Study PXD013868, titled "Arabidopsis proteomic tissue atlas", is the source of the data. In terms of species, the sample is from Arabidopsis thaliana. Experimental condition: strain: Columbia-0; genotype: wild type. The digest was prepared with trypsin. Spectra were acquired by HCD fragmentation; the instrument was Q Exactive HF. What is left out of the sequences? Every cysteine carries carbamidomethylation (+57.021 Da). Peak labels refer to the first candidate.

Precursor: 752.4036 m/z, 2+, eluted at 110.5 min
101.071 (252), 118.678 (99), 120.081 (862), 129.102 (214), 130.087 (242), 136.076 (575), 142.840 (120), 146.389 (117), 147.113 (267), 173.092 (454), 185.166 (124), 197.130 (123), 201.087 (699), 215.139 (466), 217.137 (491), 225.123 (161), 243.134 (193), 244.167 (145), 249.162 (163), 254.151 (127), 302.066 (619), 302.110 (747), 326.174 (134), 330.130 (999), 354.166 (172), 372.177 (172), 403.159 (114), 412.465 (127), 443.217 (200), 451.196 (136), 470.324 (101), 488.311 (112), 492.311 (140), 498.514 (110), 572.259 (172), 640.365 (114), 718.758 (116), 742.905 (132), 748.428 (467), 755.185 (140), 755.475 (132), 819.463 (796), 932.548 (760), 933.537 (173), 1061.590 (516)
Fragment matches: {"y1-H2O": 129.102, "y1-NH3": 130.087, "y1": 147.113, "a2": 173.092, "b2": 201.087, "int(EL-CO)": 215.139, "int(EL-H2O)": 225.123, "int(EL)": 243.134, "b3": 330.130, "int(EEL-H2O)": 354.166, "int(EEL)": 372.177, "b4": 443.217, "y4": 488.311, "b5": 572.259, "y6": 748.428, "y7": 819.463, "y8": 932.548, "y9": 1061.590}
Candidates:
- AEELEIALM(ox)EIVK | 99%
Mods: oxidation on M9
Formula: C66H114N14O23S
Bonds covered: 8 of 12
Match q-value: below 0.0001